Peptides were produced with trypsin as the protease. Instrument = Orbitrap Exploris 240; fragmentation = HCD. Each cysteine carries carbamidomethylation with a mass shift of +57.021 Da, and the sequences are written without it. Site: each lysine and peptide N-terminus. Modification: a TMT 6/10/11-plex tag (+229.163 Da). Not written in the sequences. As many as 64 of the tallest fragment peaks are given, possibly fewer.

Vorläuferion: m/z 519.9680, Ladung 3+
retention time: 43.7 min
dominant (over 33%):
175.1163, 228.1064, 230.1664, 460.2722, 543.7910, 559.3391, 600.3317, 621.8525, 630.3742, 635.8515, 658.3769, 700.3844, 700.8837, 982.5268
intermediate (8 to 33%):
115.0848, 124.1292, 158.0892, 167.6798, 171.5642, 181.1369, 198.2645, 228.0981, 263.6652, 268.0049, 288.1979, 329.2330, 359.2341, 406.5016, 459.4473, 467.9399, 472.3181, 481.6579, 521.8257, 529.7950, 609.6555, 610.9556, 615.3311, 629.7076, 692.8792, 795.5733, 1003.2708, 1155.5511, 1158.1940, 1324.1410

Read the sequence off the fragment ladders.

The precursor's neutral mass is 1556.882 Da, given m/z 519.9680 and charge 3+.

y series, reading in from the C-terminus, initial value water plus a proton (19.018):
y1 175.1163: +156.0985 = R
y2 288.1979: +113.0816 = L/I
y3 359.2341: +71.0362 = A
y4 472.3181: +113.0840 = L/I
y6 658.3769: +186.0588 = a gap that fits A + D, or E + G (order open)
From the last y ion up to MH+: 899.51 = a gap of unknown composition

Here is the b series, read from the N-terminus and starting from a proton (1.007):
b1 329.2330: +328.2257 = V with the terminal +229.16
b2 460.2722: +131.0392 = M
b3 559.3391: +99.0669 = V
b4 630.3742: +71.0351 = A

Between the cleavages of b 630.3742 and y 658.3769, by the precursor mass: 270.15 = a gap that fits N + R (order open)

So far the sequence reads VMVA(270.15 Da)(186.0588 Da)LALR, with masses in place of the unread parts. Any L could be I.

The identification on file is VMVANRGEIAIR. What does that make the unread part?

270.15: NR, 270.144 by calculation
186.0588: GE, 186.064 by calculation
The whole peptide comes to 1556.902 Da, against 1556.882 measured.

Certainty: 0.99
Labelled peaks: 158.0892: y(1)-NH3, 175.1163: y(1), 230.1664: whole tag, 288.1979: y(2), 329.2330: b(1), 359.2341: y(3), 460.2722: b(2), 472.3181: y(4), 543.7910: b(8)^2+, 559.3391: b(3), 600.3317: b(9)^2+, 615.3311: y(11)^2+, 630.3742: b(4), 635.8515: b(10)^2+, 658.3769: y(6), 982.5268: y(9)-NH3